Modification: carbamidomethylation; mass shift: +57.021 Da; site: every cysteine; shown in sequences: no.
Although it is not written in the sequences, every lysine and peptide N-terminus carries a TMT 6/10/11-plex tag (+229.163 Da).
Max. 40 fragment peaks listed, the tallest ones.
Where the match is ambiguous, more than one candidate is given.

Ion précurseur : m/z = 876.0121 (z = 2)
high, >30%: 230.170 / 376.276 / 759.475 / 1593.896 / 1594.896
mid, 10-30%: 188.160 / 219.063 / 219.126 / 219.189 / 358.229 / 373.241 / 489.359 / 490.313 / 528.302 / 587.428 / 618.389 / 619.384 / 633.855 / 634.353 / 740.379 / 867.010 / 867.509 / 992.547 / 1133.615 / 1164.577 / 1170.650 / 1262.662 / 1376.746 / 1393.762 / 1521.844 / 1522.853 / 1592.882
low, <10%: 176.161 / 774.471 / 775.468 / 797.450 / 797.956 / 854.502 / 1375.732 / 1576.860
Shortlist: {"KGDSSAEELK": "99%"}
Modifications: only the fixed ones
Molecular formula: C67[13C]12H134N15[15N]3O25
Monoisotopic mass: 1750.0081 Da
Precursor mass error: +0.9 ppm
Share of listed intensity explained: 43%
Bond coverage: 5 of 9
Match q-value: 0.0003
From protein: Large ribosomal subunit protein eL13 (RPL13, P26373)
Location: 136-145
Species: Homo sapiens
Measured neutral mass: 1750.010 Da
Annotation: 230.170 intact tag, 376.276 y1, 489.359 y2, 587.428 b1, 759.475 b3, 867.010 prec-18^2, 867.509 prec-17^2, 992.547 y7, 1133.615 b7, 1164.577 y9, 1262.662 b8, 1375.732 b9, 1376.746 b9 M+1

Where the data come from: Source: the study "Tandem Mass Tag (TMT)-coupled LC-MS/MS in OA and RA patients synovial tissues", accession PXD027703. The sample under study is from Homo sapiens. Synovial tissue lysed in SDT buffer (SDS, Tris, DTT), trypsin digestion, TMT labelling, high pH reversed-phase fractionation into fractions, LC-MS/MS on Q Exactive. Digestion of the proteins employed trypsin. Setup: Q Exactive, HCD.